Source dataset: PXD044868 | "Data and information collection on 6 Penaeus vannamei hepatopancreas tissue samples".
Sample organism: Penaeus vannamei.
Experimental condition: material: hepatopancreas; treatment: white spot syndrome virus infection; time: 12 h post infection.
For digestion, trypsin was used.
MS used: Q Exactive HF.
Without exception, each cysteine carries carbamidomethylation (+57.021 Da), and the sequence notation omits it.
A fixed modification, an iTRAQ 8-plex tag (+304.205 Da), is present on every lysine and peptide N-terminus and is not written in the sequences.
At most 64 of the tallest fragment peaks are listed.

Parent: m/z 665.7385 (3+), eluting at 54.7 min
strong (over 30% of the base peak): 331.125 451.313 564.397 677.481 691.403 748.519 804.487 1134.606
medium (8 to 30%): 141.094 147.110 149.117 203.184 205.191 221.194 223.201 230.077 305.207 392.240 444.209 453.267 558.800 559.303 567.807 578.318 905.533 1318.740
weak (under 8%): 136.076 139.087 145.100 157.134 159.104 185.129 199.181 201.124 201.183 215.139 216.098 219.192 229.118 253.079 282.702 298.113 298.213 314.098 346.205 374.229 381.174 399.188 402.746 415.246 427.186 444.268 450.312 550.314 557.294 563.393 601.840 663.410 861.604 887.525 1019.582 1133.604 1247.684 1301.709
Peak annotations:
| m/z | ion |
|---|---|
| 157.13 | internal IA-28 |
| 185.13 | internal IA |
| 201.12 | internal DI-28 |
| 215.14 | internal LT |
| 216.10 | internal TN |
| 229.12 | internal DI |
| 230.08 | internal ND |
| 282.70 | y2^2+ |
| 298.21 | internal IAL |
| 331.13 | internal TND |
| 392.24 | b1 |
| 444.21 | internal LTND |
| 451.31 | y1 |
| 564.40 | y2 |
| 578.32 | b2 |
| 663.41 | a3 |
| 677.48 | y3 |
| 691.40 | b3 |
| 748.52 | y4 |
| 804.49 | b4 |
| 861.60 | y5 |
| 887.53 | b5-18 |
| 905.53 | b5 |
| 1019.58 | b6 |
| 1134.61 | b7 |
| 1247.68 | b8 |
| 1301.71 | b9-17 |
| 1318.74 | b9 |
Leading candidate: SWLLTNDIALIK
Est. probability: 0.99
Alternative assignments: none
Mods: only the fixed ones | Mass error: -4.5 ppm | Explained intensity: 69% | Cleavages seen: 11 of 11 | Protein's organism: Penaeus vannamei | Cleavage: one end was not made by the enzyme